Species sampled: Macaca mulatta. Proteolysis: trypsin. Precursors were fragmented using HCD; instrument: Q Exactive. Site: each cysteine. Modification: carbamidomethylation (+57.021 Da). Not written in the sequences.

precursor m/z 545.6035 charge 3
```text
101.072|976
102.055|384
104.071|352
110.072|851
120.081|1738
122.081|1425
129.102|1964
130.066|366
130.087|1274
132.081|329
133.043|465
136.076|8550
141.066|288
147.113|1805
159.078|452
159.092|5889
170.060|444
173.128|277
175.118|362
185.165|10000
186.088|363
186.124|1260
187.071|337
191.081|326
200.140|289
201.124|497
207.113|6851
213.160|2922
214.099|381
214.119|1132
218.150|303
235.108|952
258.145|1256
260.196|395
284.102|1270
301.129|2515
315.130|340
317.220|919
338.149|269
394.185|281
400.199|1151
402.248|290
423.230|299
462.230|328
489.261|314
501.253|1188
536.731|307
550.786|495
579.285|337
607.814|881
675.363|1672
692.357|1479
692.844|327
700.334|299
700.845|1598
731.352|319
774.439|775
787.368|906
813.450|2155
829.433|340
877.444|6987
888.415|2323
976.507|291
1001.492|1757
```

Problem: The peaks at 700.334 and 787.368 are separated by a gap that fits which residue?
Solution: A gap of 87.034 fits serine (S), residue mass 87.032.

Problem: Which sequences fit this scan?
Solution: AYWNVLTSSHQNSK
Reliability: 99%

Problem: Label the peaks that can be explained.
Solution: 147.11 is y1 | 700.33 is y6 | 787.37 is y7 | 394.19 is y7++ | 888.42 is y8 | 1001.49 is y9 | 501.25 is y9++ | 550.79 is y10++ | 607.81 is y11++ | 700.85 is y12++ | 235.11 is b2 | 129.10 is y1-H2O | 130.09 is y1-NH3 | 207.11 is a2 | 185.17 is internal VL-CO | 186.12 is internal NV-CO | 213.16 is internal VL | 214.12 is internal NV | 301.13 is internal WN | 400.20 is internal WNV | 101.07 is Imm-Q | 110.07 is Imm-H | 136.08 is Imm-Y | 159.09 is Imm-W

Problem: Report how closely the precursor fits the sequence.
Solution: The error is +2.3 ppm, given a calculated m/z of 545.6022.